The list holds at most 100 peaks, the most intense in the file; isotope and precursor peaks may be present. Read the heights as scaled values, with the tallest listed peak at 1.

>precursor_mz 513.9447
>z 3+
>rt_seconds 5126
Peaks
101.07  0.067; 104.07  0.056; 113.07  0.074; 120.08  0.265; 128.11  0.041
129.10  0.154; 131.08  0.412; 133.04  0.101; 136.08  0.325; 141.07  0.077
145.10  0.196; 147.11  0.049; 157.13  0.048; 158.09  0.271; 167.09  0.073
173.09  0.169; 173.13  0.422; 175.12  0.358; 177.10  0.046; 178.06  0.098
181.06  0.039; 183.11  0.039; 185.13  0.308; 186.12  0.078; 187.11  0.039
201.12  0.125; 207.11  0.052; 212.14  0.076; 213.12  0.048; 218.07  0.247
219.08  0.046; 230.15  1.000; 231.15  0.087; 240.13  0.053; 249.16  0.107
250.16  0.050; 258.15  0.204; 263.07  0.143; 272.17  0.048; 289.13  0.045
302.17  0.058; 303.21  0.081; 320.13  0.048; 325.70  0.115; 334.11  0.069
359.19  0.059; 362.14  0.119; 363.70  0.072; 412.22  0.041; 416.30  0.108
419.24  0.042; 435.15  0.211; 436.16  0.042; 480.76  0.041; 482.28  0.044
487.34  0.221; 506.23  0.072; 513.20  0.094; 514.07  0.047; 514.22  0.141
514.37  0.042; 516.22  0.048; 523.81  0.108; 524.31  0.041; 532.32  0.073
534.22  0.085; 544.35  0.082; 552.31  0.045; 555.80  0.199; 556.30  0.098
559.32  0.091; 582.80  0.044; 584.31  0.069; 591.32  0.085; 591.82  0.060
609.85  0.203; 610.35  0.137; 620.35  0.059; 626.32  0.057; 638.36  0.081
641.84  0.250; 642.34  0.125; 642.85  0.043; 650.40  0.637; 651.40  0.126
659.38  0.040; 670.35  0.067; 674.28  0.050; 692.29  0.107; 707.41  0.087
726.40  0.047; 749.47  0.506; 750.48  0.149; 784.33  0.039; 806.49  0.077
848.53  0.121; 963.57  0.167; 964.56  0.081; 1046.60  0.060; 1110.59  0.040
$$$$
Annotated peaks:
175.12: y1 +R
303.21: y2 +K
416.30: y3 +L
487.34: y4 +A
650.40: y5 +Y
325.70: y5^2
749.47: y6 +V
848.53: y7 +V
963.57: y8 +D
482.28: y8^2
1110.59: y9 +M[Oxidation]
555.80: y9^2
591.32: y10^2 +A
641.84: y11^2 +T
258.15: b2 +[Carbamidomethyl]-TV
359.19: b3 +T
692.29: b6 +AM[Oxidation]D
158.09: y1-NH3
1046.60: y9-CH4SO
523.81: y9-CH4SO^2
559.32: y10-CH4SO^2
582.80: y10-NH3^2
609.85: y11-CH4SO^2
240.13: b2-H2O
412.22: b4-H2O
674.28: b6-H2O
131.08: a1
230.15: a2
145.10: internal-TA-CO
157.13: internal-AL-CO
173.09: internal-TA
173.13: internal-VT-CO
183.11: internal-VT-H2O
185.13: internal-AL
201.12: internal-VT
219.08: internal-AM[Oxidation]
263.07: internal-M[Oxidation]D
320.13: internal-TAM[Oxidation]
334.11: internal-AM[Oxidation]D
362.14: internal-M[Oxidation]DV
435.15: internal-TAM[Oxidation]D
136.08: immonium Y
231.15: a2 iso1
436.16: internal-TAM[Oxidation]D iso1
524.31: y9-CH4SO^2 iso1
556.30: y9^2 iso1
591.82: y10^2 iso1
610.35: y11-CH4SO^2 iso1
642.34: y11^2 iso1
642.85: y11^2 iso2
651.40: y5 iso1
750.48: y6 iso1
Assignment: [Carbamidomethyl]-TVTAM[Oxidation]DVVYALKR (prob. 70%); else something else (prob. 30%)
Neutral mass: 1538.812 Da

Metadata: This one is from Homo sapiens. The sample: material: CD4+ T helper cells (TH0 culture); treatment: UV crosslinking; extract: oligo-dT RNA interactome capture eluate, RNase treated. Enzyme: trypsin. Spectra from Q Exactive HF, fragmentation method HCD.